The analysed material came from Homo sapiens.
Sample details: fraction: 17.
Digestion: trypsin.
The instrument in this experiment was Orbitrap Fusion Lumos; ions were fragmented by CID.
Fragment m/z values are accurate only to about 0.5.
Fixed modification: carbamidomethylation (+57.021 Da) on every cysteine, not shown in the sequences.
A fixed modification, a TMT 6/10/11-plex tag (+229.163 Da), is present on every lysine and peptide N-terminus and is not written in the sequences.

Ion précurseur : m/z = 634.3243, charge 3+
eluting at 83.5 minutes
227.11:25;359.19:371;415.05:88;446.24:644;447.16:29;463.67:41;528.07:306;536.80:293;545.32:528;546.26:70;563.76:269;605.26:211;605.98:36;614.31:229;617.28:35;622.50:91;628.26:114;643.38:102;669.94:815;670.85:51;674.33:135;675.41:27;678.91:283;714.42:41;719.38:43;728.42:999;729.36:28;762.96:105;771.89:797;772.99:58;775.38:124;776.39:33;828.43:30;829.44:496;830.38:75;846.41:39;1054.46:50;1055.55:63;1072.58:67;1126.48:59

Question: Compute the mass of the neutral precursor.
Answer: 1899.951 Da, obtained as 3 × (m/z − 1.00728).

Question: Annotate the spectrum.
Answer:
ion	m/z
y3+	359.19
y4+	446.24
y4+ isotope	447.16
b8++	528.07
y10++	536.80
y5+	545.32
y5+ isotope	546.26
b9++	563.76
b10-H2O++	605.26
b10++	614.31
precursor-H2O+++	628.26
b5+	643.38
b11-H2O++	669.94
y6+	674.33
y6+ isotope	675.41
b12-H2O++	719.38
b12++	728.42
b13-H2O++	762.96
b13++	771.89
y7+	775.38
y7+ isotope	776.39
y8-H2O+	828.43
b6+	829.44
b6+ isotope	830.38
y8+	846.41
y10-H2O+	1054.46
b8+	1055.55
y10+	1072.58
b9+	1126.48

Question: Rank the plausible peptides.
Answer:
* AGGLDWPEATEVSPSR (99%)

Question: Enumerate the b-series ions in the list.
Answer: b5, b6, b8, b9, b10, b12 and b13.

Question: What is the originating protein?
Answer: Plakophilin-3 (PKP3, Q9Y446), residues 226 to 241.

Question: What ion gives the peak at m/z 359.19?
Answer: For m/z 359.19, the assignment is y3+: the last 3 residues (PSR), charge 1+.